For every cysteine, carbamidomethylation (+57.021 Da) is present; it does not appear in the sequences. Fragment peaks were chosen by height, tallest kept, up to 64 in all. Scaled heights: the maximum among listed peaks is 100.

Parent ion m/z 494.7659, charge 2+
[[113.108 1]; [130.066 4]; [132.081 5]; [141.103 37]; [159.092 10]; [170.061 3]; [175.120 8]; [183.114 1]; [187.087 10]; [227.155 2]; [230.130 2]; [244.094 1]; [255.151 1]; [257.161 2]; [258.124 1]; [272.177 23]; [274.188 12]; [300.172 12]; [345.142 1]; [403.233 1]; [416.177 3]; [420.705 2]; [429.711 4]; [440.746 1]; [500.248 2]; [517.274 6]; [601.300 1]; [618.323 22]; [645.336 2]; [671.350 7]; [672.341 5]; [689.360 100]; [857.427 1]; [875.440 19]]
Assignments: 175.120 y1 +R; 274.188 y2 +V; 403.233 y3 +E; 517.274 y4 +N; 618.323 y5 +T; 689.360 y6 +A; 875.440 y7 +W; 300.172 b2 +LW; 257.161 y2-17; 500.248 y4-17; 601.300 y5-17; 671.350 y6-18; 857.427 y7-18; 429.711 y7-17^2; 272.177 a2; 230.130 WA-28 internal; 244.094 NE internal; 258.124 WA internal; 345.142 TNE internal; 416.177 ATNE internal; 159.092 immonium W
Top candidate: LWATNEVR
Confidence: 99%
Theoretical neutral mass: 987.5138 Da
Bond coverage: 7 of 7
Residues whose order the peaks leave open: none

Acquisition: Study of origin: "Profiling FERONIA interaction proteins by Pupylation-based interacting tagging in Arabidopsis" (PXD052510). The sample is from Arabidopsis thaliana. Sample conditions: strain: Col-0; extract: anti-FLAG immunoprecipitation of pupylated proteins. The protease used was trypsin. Instrument and fragmentation method: Orbitrap Fusion Lumos, HCD.